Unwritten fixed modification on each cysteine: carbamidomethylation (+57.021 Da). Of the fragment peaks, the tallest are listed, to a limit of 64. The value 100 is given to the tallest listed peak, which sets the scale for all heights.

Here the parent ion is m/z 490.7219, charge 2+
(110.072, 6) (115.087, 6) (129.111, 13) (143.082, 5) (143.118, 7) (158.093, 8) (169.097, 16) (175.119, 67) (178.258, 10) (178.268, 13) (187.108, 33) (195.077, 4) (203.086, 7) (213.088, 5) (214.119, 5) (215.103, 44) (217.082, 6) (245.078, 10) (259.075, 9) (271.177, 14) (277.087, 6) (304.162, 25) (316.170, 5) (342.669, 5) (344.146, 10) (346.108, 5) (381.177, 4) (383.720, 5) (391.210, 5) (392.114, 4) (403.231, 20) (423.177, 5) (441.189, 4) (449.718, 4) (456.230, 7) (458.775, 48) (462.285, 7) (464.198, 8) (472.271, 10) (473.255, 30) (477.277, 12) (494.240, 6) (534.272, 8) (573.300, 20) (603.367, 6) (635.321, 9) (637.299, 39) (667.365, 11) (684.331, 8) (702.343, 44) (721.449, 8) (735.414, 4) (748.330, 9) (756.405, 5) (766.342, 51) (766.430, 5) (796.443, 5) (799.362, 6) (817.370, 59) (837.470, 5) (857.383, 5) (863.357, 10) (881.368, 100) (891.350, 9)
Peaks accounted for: 158.093 y1-NH3, 175.119 y1, 187.108 a2, 215.103 b2, 217.082 int(DE-CO), 245.078 int(DE), 259.075 int(EM(ox)-H2O), 277.087 int(EM(ox)), 304.162 y2, 344.146 b3, 392.114 int(DEM(ox)), 403.231 y3, 441.189 y7++, 573.300 y5-CH4SO, 637.299 y5, 702.343 y6-CH4SO, 748.330 y6-H2O, 766.342 y6, 817.370 y7-CH4SO, 863.357 y7-H2O, 881.368 y7
Likeliest peptide: VDEM(ox)SVER - almost certain, 99%
Modified residues: oxidation on M4 | Calculated mass: 979.4281 Da | Intensity explained: 61% | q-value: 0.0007 | Order taken from the database: M4-S5

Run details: Source organism: Rhizobium etli CFN 42. Conditions of this sample: strain: CFN42; material: free-living cells; setting: free-living culture; time: 6 h growth; medium: minimal medium with ammonium chloride and succinate. Protein cleavage by trypsin. Acquisition: HCD on LTQ.